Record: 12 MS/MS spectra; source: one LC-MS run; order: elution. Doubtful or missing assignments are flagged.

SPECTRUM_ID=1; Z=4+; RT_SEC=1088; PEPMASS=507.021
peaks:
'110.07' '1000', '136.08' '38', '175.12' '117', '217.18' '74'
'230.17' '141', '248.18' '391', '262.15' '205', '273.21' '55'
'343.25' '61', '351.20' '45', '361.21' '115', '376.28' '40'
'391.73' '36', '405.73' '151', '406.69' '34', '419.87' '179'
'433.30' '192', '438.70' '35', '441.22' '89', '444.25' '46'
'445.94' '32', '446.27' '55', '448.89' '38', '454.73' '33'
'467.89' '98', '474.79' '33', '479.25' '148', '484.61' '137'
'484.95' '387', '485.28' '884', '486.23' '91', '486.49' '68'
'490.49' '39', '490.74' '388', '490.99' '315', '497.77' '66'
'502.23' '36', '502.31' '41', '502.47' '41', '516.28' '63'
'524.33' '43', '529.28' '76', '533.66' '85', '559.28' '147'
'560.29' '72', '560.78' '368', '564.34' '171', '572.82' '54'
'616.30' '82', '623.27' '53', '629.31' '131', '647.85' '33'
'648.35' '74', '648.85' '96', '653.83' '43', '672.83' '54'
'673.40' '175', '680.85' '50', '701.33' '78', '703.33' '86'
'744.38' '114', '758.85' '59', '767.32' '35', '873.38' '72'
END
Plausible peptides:
1. [TMT6plex]-SPDSQHLATGTHMGK[TMT6plex] - 90%
Monoisotopic mass: 2024.0515 Da | Cleavage: one end was not made by the enzyme
Ions assigned:
- 110.07: imm. H
- 230.17: cleaved tag
- 351.20: y4++
- 376.28: y1+
- 433.30: y2+
- 441.22: b6++
- 497.77: b7++
- 516.28: y8++
- 529.28: b3+
- 564.34: y3+
- 572.82: y9++
- 653.83: b11-H2O++
- 744.38: b5+

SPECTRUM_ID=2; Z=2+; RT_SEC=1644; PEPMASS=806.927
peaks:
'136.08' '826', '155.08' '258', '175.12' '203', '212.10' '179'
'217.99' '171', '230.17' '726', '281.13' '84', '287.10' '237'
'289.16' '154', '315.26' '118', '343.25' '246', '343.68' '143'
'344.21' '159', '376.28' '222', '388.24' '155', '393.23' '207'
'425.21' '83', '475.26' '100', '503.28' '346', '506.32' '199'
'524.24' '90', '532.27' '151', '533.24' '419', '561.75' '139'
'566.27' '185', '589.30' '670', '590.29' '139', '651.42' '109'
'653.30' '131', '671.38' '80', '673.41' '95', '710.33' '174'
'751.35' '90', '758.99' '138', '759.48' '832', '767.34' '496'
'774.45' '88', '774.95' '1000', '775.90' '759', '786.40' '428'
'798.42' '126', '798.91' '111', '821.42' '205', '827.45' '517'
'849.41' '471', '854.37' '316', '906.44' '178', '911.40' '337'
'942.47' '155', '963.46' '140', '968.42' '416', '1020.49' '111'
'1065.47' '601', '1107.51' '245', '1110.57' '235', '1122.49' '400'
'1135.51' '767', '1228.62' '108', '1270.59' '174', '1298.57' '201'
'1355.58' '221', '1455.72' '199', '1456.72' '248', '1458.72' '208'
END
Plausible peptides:
1. [TMT6plex]-LC[Carbamidomethyl]PAN[Deamidated]SYSNK[TMT6plex] - 99%
Monoisotopic mass: 1611.8332 Da
Ions assigned:
- 136.08: imm. Y
- 230.17: cleaved tag
- 315.26: a1+
- 343.25: b1+
- 376.28: y1+
- 503.28: b2+
- 671.38: b4+
- 786.40: b5+
- 798.42: parent-NH3++
- 827.45: y5+
- 942.47: y6+
- 1110.57: y8+
- 1270.59: y9+

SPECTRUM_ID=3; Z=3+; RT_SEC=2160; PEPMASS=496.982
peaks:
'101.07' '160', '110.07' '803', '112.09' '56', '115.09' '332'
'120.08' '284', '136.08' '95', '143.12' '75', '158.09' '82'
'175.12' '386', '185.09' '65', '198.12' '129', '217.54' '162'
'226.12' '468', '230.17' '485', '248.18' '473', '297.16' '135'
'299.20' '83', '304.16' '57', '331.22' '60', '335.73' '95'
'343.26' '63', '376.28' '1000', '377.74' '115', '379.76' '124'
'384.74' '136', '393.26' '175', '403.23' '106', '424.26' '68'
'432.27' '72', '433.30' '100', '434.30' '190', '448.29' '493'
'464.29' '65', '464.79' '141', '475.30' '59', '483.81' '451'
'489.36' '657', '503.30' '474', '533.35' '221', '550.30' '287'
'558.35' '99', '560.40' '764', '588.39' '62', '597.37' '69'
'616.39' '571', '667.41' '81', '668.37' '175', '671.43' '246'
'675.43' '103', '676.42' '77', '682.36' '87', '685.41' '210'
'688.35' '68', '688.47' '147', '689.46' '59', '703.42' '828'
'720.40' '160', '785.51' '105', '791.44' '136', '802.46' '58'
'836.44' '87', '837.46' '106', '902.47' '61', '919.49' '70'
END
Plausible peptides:
1. [TMT6plex]-TTALSPQALK[TMT6plex] selected as M+1 - 99%
Monoisotopic mass: 1486.9125 Da
Ions assigned:
- 101.07: imm. Q
- 230.17: cleaved tag
- 297.16: PQA internal
- 331.22: b1+
- 376.28: y1+
- 384.74: y5-NH3++
- 393.26: y5++
- 432.27: b2+
- 489.36: y2+
- 503.30: b3+
- 560.40: y3+
- 588.39: a4+
- 616.39: b4+
- 671.43: y4-NH3+
- 675.43: a5+
- 685.41: b5-H2O+
- 703.42: b5+
- 785.51: y5+

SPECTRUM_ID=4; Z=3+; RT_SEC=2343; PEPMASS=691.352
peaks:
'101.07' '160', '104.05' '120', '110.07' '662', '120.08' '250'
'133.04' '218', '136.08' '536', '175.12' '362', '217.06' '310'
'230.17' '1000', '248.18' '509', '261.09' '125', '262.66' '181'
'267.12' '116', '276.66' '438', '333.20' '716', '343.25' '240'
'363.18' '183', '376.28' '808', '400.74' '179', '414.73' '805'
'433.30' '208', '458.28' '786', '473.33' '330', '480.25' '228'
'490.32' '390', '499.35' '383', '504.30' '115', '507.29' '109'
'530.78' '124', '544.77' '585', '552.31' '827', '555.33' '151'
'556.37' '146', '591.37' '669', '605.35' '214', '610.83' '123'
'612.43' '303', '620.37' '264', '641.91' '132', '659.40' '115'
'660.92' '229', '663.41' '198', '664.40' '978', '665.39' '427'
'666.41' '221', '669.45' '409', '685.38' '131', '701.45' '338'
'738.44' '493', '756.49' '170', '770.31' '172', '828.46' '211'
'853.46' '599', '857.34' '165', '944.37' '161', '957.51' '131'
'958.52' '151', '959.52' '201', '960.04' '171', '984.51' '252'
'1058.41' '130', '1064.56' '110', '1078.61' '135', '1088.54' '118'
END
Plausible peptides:
1. [TMT6plex]-QGHIYMEMN[Deamidated]FTNK[TMT6plex] - 99%
Monoisotopic mass: 2071.0273 Da
Ions assigned:
- 101.07: imm. Q
- 104.05: imm. M
- 110.07: imm. H
- 120.08: imm. F
- 136.08: imm. Y
- 230.17: cleaved tag
- 261.09: ME internal
- 276.66: b3++
- 333.20: b4++
- 376.28: y1+
- 414.73: b5++
- 480.25: b6++
- 490.32: y2+
- 544.77: b7++
- 552.31: b3+
- 591.37: y3+
- 665.39: b4+
- 738.44: y4+
- 828.46: b5+
- 853.46: y5+
- 984.51: y6+
- 1088.54: b7+

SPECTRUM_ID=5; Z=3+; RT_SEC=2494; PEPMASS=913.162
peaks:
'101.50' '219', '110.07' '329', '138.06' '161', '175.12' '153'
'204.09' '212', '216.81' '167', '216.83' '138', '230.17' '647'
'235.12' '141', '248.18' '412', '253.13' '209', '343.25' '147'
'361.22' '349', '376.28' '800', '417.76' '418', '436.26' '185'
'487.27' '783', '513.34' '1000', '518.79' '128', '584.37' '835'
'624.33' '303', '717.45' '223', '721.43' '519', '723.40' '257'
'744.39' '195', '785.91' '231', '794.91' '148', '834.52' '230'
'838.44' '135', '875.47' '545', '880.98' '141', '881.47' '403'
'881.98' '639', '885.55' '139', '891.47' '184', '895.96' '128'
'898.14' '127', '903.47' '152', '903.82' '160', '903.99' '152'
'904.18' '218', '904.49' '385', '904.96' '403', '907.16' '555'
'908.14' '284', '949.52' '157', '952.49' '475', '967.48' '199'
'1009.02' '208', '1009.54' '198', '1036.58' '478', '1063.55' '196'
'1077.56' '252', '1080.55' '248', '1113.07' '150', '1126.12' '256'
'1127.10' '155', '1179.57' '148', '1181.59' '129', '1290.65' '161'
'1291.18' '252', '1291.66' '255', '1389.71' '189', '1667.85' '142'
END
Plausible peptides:
1. [TMT6plex]-AADHVEDLPGALS[Dehydrated]TLSDLHAHK[TMT6plex] - 65%
2. [TMT6plex]-AADHVEDLPGALST[Dehydrated]LSDLHAHK[TMT6plex] - 20%
Ions assigned, assuming the first:
- 110.07: imm. H
- 230.17: cleaved tag
- 361.22: y4++
- 376.28: y1+
- 417.76: y5++
- 487.27: b3+
- 513.34: y2+
- 518.79: y7++
- 584.37: y3+
- 624.33: b4+
- 721.43: y4+
- 723.40: b5+
- 744.39: b13++
- 785.91: b14-H2O++
- 794.91: b14++
- 834.52: y5+
- 907.16: parent-H2O+++
- 949.52: y6+
- 952.49: b17++
- 967.48: b7+
- 1009.02: b18++
- 1036.58: y7+
- 1077.56: b19++
- 1080.55: b8+
- 1113.07: b20++
- 1126.12: y19++
- 1181.59: b21++

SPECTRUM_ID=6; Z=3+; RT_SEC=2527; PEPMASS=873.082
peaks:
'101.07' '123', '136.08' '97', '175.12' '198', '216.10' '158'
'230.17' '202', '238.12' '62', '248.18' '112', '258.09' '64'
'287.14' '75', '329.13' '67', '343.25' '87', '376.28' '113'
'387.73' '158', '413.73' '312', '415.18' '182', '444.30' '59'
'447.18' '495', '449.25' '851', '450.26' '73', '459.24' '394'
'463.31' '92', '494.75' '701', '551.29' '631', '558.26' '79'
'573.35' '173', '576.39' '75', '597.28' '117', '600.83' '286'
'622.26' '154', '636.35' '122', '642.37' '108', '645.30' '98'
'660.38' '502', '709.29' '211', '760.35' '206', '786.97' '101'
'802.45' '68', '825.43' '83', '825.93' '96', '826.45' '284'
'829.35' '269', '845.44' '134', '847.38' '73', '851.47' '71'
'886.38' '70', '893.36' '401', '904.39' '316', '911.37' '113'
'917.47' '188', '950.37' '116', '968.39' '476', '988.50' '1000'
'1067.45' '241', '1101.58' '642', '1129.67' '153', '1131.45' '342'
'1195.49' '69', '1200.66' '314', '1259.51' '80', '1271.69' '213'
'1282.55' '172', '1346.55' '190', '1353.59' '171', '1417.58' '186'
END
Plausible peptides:
1. [TMT6plex]-LTESPC[Carbamidomethyl]ALVASQYGW[Oxidation]SGNM[Oxidation]ER - 75%
Ions assigned:
- 101.07: imm. Q
- 136.08: imm. Y
- 175.12: y1+
- 216.10: SQ internal
- 230.17: cleaved tag
- 258.09: PC[Carbamidomethyl] internal
- 287.14: y2-NH3+
- 329.13: PC[Carbamidomethyl]A internal
- 343.25: b1+
- 415.18: TESP internal
- 444.30: b2+
- 447.18: y7-H2O++
- 558.26: y5-CH4SO+
- 573.35: b3+
- 622.26: y5+
- 642.37: b4-H2O+
- 645.30: y6-CH4SO+
- 660.38: b4+
- 709.29: y6+
- 847.38: y7-CH4SO+
- 893.36: y7-H2O+
- 904.39: y8-CH4SO+
- 911.37: y7+
- 917.47: b6+
- 950.37: y8-H2O+
- 968.39: y8+
- 988.50: b7+
- 1067.45: y9-CH4SO+
- 1101.58: b8+
- 1131.45: y9+
- 1200.66: b9+
- 1259.51: y10+
- 1271.69: b10+
- 1282.55: y11-CH4SO+
- 1346.55: y11+
- 1353.59: y12-CH4SO+
- 1417.58: y12+

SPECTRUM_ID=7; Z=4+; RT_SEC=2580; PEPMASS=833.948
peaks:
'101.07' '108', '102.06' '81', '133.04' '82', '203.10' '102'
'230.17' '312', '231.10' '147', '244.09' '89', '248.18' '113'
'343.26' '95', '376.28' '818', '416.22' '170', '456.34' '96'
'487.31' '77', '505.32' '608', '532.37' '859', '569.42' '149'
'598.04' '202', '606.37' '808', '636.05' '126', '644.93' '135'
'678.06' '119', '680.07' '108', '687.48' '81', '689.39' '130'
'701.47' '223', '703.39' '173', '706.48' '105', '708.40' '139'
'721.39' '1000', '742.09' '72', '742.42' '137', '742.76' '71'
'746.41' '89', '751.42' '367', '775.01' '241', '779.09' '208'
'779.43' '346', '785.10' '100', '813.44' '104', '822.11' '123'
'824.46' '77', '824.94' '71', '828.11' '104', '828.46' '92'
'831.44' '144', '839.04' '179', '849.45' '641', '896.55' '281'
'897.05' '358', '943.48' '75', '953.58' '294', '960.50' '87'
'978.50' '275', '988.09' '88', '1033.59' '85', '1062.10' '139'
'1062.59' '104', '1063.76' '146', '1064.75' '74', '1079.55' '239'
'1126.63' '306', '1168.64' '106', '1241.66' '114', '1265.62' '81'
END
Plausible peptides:
1. [TMT6plex]-LLLHK[TMT6plex]PQLFQDNC[Carbamidomethyl]GETEQDTEK[TMT6plex] selected as M+2 - 99%
Monoisotopic mass: 3329.7534 Da
Ions assigned:
- 101.07: imm. Q
- 102.06: imm. E
- 133.04: imm. C(cam)
- 203.10: ET-CO internal
- 230.17: cleaved tag
- 231.10: ET internal
- 244.09: QD internal
- 343.26: b1+
- 376.28: y1+
- 416.22: y5-H2O++
- 456.34: b2+
- 487.31: y2-H2O+
- 505.32: y2+
- 532.37: b5++
- 569.42: b3+
- 598.04: b11+++
- 606.37: y3+
- 636.05: b12+++
- 644.93: b7++
- 689.39: b13+++
- 701.47: b8++
- 703.39: y4-H2O+
- 706.48: b4+
- 708.40: b14+++
- 721.39: y4+
- 751.42: b15+++
- 775.01: b9++
- 785.10: b16+++
- 828.11: b17+++
- 831.44: y5-H2O+
- 839.04: b10++
- 849.45: y5+
- 896.55: b11++
- 897.05: b11++ isotope
- 953.58: b12++
- 960.50: y6-H2O+
- 978.50: y6+
- 1033.59: b13++
- 1062.10: b14++
- 1079.55: y7+
- 1126.63: b15++
- 1168.64: b16-NH3++
- 1241.66: b17++

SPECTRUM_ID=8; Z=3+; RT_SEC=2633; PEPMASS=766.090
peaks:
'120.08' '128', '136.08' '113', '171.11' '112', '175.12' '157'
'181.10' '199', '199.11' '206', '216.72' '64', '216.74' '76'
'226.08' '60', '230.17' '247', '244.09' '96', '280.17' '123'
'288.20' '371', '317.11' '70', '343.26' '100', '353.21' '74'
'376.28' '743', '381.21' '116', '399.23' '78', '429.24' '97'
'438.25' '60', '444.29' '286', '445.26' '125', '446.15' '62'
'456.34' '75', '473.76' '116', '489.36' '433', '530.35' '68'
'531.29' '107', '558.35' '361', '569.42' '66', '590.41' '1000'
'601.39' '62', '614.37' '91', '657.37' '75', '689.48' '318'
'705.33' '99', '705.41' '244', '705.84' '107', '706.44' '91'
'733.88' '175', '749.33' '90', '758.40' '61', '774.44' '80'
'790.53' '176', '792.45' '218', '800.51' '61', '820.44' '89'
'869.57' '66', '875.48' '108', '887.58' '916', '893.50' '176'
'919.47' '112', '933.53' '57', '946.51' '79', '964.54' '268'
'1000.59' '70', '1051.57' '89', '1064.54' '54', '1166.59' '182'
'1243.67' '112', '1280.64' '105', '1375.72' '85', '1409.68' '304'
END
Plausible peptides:
1. [TMT6plex]-SQIFSTASDNQ[Deamidated]PTVTIK[TMT6plex] - 75%
2. [TMT6plex]-SQIFSTASDN[Deamidated]QPTVTIK[TMT6plex] - 25%
Ions assigned, assuming the first:
- 120.08: imm. F
- 171.11: PT-CO internal
- 181.10: PT-H2O internal
- 199.11: PT internal
- 230.17: cleaved tag
- 244.09: NQ[Deamidated] internal
- 317.11: SDN internal
- 376.28: y1+
- 399.23: PTVT internal
- 444.29: y6++
- 445.26: b2+
- 446.15: SDNQ[Deamidated] internal
- 489.36: y2+
- 530.35: a3+
- 558.35: b3+
- 590.41: y3+
- 689.48: y4+
- 705.41: b4+
- 774.44: b5-H2O+
- 790.53: y5+
- 792.45: b5+
- 869.57: y6-H2O+
- 875.48: b6-H2O+
- 887.58: y6+
- 893.50: b6+
- 964.54: b7+
- 1051.57: b8+
- 1166.59: b9+
- 1280.64: b10+
- 1409.68: b11+

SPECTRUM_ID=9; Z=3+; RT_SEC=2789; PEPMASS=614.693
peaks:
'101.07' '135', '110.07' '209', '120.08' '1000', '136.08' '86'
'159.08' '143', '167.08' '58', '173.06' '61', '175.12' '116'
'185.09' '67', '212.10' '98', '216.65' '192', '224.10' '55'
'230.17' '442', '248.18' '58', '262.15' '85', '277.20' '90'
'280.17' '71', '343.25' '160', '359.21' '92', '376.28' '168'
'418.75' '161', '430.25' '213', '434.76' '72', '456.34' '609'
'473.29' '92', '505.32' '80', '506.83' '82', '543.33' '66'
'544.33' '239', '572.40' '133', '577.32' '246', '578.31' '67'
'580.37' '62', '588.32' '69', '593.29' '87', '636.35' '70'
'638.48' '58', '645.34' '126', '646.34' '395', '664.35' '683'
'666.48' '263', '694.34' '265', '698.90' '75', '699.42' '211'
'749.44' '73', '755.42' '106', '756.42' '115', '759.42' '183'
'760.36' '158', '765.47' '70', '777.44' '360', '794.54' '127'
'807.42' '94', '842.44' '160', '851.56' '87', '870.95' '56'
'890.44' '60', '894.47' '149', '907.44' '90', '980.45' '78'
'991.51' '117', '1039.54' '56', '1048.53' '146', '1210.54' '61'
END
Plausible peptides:
1. [TMT6plex]-IIPLQGPSLTTTESR - 99%
Monoisotopic mass: 1841.0461 Da | Cleavage: one end was not made by the enzyme
Ions assigned:
- 101.07: imm. Q
- 175.12: y1+
- 230.17: cleaved tag
- 262.15: y2+
- 343.25: b1+
- 456.34: b2+
- 593.29: y5+
- 638.48: a4+
- 645.34: y12++
- 666.48: b4+
- 694.34: y6+
- 794.54: b5+
- 807.42: y7+
- 851.56: b6+
- 991.51: y9+
- 1048.53: y10+

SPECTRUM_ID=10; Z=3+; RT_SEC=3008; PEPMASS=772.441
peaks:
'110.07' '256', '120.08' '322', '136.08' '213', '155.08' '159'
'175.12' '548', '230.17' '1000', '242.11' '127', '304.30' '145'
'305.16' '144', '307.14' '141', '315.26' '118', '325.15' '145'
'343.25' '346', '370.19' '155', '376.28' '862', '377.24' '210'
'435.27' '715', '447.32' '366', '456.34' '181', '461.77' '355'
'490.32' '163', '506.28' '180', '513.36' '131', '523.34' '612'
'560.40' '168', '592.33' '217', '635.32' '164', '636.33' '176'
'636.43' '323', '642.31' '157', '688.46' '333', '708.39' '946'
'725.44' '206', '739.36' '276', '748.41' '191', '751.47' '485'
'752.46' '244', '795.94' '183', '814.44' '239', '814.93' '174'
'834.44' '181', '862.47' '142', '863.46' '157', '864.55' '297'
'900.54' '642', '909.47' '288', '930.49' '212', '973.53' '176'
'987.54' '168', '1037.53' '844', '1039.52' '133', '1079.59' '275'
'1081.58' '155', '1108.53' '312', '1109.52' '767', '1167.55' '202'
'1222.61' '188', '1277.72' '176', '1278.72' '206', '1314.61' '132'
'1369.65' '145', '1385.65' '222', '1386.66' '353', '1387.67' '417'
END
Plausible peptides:
1. [TMT6plex]-LLGPDAAINLADPDGALAK[TMT6plex] plus a sodium ion in place of a proton (+21.982 Da), site not determined - 90%
Ions assigned:
- 230.17: cleaved tag
- 315.26: a1+
- 343.25: b1+
- 376.28: y1+
- 447.32: y2+
- 456.34: b2+
- 513.36: b3+
- 560.40: y3+
- 688.46: y5+
- 725.44: b5+
- 795.94: y14++
- 900.54: y7+
- 930.49: y17++
- 1037.53: y8+

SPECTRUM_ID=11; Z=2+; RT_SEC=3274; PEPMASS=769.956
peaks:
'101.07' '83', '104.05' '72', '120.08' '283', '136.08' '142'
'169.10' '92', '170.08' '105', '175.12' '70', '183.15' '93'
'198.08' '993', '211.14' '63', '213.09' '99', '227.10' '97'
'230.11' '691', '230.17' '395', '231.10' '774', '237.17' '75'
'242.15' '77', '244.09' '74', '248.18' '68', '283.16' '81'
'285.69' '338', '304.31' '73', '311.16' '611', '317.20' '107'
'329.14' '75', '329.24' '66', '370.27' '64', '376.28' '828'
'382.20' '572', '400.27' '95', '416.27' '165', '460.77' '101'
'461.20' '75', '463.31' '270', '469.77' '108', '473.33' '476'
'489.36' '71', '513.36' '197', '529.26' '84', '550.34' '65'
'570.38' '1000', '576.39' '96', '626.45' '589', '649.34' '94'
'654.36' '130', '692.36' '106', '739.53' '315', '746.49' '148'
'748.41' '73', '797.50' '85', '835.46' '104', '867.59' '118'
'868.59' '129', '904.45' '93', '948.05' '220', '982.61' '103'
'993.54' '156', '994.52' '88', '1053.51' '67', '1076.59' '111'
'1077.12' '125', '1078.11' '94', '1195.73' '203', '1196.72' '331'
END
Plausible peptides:
1. [TMT6plex]-VALILQN[Deamidated]VDLPN - 80%
2. [TMT6plex]-VALILQ[Deamidated]NVDLPN - 10%
3. [TMT6plex]-VALILQNVDLPN[Deamidated] - 10%
Ions assigned, assuming the first:
- 101.07: imm. Q
- 213.09: y2-NH3+
- 230.11: y2+
- 230.17: cleaved tag
- 329.24: b1+
- 400.27: b2+
- 513.36: b3+
- 626.45: b4+
- 739.53: b5+
- 867.59: b6+
- 868.59: b6+ isotope
- 982.61: b7+
- 1196.72: b9+

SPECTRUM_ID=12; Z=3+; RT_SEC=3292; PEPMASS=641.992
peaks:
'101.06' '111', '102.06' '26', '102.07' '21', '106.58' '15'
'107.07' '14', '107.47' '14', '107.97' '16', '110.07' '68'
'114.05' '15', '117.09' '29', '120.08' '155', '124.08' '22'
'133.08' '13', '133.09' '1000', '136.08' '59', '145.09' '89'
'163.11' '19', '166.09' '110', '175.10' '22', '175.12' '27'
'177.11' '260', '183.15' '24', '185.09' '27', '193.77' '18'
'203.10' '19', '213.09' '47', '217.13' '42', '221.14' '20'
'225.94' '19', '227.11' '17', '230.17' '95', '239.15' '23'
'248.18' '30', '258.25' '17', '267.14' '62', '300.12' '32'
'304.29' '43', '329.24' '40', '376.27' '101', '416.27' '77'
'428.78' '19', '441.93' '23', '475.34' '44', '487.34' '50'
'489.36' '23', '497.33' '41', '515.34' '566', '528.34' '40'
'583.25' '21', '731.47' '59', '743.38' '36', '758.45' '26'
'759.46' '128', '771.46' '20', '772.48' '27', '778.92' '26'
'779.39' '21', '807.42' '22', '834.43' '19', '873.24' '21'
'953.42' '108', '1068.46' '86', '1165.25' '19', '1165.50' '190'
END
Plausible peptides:
1. [TMT6plex]-VSVPFPDSYEIATTF with a sodium ion in place of a proton (+21.982 Da) (unlocalised) - 90%
Ions assigned:
- 120.08: imm. F
- 136.08: imm. Y
- 166.09: y1+
- 230.17: cleaved tag
- 267.14: y2+
- 300.12: PDS internal
- 329.24: b1+
- 416.27: b2+
- 487.34: a3+
- 497.33: b3-H2O+
- 515.34: b3+
- 731.47: a5+
- 759.46: b5+
- 953.42: y8+
- 1068.46: y9+
- 1165.50: y10+

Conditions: Sampled organism(s): Rattus norvegicus. Experimental condition: material: adenohypophysis; multiplexed conditions: negative control and GnRH (gonadorelin) treated. Enzymatic digestion was performed using trypsin. Precursors were fragmented using HCD; instrument: Q Exactive HF.